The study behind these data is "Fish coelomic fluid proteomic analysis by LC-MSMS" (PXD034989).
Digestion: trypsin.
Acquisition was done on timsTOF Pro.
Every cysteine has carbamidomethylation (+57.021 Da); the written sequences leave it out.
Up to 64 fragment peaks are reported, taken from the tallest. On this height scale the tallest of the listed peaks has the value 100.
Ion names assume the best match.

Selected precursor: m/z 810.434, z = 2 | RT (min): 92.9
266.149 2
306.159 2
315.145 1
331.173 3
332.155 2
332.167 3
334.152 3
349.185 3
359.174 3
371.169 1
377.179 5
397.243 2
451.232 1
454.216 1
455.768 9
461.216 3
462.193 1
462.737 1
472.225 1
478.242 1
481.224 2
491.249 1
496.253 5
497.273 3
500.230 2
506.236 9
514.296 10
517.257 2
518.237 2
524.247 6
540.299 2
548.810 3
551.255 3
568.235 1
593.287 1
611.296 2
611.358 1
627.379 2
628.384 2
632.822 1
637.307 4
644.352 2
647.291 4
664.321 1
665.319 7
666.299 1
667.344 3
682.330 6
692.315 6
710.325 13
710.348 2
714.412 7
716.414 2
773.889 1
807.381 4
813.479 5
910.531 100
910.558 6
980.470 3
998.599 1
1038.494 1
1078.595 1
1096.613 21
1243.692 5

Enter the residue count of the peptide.
Number of residues: 14.

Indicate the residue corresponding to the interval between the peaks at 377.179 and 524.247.
A residue mass of 147.068, that of phenylalanine (F), matches the observed gap of 147.068.

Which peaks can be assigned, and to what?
{"internal FW-CO": 306.16, "internal FW": 334.15, "a4": 349.19, "b4-H2O": 359.17, "b4": 377.18, "internal PVSI": 397.24, "y8++": 455.77, "internal FFW": 481.22, "a5": 496.25, "y4-NH3": 497.27, "b5-H2O": 506.24, "y4": 514.30, "b5": 524.25, "y9-NH3++": 540.30, "y9++": 548.81, "y5": 627.38, "a6": 682.33, "b6-H2O": 692.32, "b6": 710.33, "y6": 714.41, "b7": 807.38, "y7": 813.48, "y8": 910.53, "y9-H2O": 1078.60, "y9": 1096.61, "y10": 1243.69}

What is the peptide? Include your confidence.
{"AGTFFWPVSIPLER": "99%"}

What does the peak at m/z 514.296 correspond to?
m/z 514.296 is labelled y4, which refers to the last 4 residues (PLER), charge 1+.

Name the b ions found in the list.
b4, b5, b6 and b7.

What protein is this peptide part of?
LOW QUALITY PROTEIN: ectonucleotide pyrophosphatase/phosphodiesterase family member 2-like (LOC106597885, A0ABM3D1C0, Salmo salar), residues 271 to 284 (shared; other genes: 3).